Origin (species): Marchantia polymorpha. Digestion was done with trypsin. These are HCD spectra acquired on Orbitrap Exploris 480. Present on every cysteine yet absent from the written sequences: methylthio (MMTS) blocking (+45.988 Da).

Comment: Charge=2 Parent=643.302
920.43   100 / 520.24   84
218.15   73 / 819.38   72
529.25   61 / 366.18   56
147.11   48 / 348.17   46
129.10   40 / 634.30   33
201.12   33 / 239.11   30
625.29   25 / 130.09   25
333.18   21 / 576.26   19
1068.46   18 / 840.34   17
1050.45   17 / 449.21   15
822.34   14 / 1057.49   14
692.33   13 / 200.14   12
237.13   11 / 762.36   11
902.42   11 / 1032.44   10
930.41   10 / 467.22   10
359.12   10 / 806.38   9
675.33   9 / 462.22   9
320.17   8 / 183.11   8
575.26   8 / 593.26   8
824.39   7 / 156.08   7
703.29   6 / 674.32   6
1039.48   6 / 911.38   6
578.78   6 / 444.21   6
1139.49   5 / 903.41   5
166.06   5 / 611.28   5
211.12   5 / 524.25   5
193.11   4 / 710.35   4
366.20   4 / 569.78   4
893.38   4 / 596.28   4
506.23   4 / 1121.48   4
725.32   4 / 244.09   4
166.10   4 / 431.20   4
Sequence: EVHTGSVNEDAK (confidence 99%)
Backbone bonds with an ion: 11 of 11 | Observed mass: 1284.589 Da | Residues the ladder does not order: none
Peak identities: 129.10 y1-H2O; 130.09 y1-NH3; 147.11 y1; 200.14 y2-H2O; 201.12 a2; 211.12 int. HT-CO; 218.15 y2; 237.13 int. VH; 239.11 int. HT; 244.09 int. NE; 333.18 y3; 348.17 b3-H2O; 359.12 int. NED; 366.18 b3; 444.21 y4-H2O; 449.21 b4-H2O; 462.22 y4; 467.22 b4; 506.23 b5-H2O; 520.24 y10-H2O^2; 524.25 b5; 529.25 y10^2; 569.78 y11-H2O^2; 576.26 y5; 578.78 y11^2; 593.26 b6-H2O; 611.28 b6; 634.30 parent-H2O^2; 675.33 y6; 692.33 b7-H2O; 710.35 b7; 762.36 y7; 806.38 b8-H2O; 819.38 y8; 824.39 b8; 902.42 y9-H2O; 920.43 y9; 1039.48 y10-H2O; 1050.45 b10-H2O; 1057.49 y10; 1068.46 b10; 1121.48 b11-H2O; 1139.49 b11